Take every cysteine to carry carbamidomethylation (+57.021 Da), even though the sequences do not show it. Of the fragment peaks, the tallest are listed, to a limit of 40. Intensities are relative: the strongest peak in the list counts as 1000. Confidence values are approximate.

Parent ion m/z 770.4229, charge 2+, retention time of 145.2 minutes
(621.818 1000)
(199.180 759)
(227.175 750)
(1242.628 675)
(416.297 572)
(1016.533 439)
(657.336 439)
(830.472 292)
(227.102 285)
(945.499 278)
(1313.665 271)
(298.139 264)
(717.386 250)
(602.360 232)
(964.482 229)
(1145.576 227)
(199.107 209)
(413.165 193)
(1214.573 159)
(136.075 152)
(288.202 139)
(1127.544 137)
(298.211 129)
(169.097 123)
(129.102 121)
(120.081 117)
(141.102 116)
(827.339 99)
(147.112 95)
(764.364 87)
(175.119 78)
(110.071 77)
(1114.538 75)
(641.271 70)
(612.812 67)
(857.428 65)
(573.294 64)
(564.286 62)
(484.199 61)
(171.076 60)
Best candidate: LIAPEADLDADLRK
Assignment confidence: very strong
Modifications: none | Chemical formula: C67H114N18O23 | Matched intensity: 84% | From protein: Titin isoform X1 (ttn.1, A0AC58GHJ4)
Peaks accounted for: 621.818 = y11++; 199.180 = a2+; 227.175 = b2+; 1242.628 = y11+; 416.297 = y3+; 1016.533 = y9+; 657.336 = y12++; 830.472 = y7+; 227.102 = int. PE; 945.499 = y8+; 1313.665 = y12+; 298.139 = int. APE; 717.386 = y6+; 602.360 = y5+; 1145.576 = y10+; 199.107 = int. PE-CO; 413.165 = int. PEAD; 298.211 = b3+; 169.097 = int. AP; 129.102 = y1-H2O+; 141.102 = int. AP-CO; 147.112 = y1+; 641.271 = int. PEADLD; 612.812 = y11-H2O++; 573.294 = y10++; 564.286 = y10-H2O++

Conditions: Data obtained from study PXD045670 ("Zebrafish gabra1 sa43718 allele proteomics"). Sample organism: Danio rerio. Protease for the digest: trypsin. Source instrument: Q Exactive.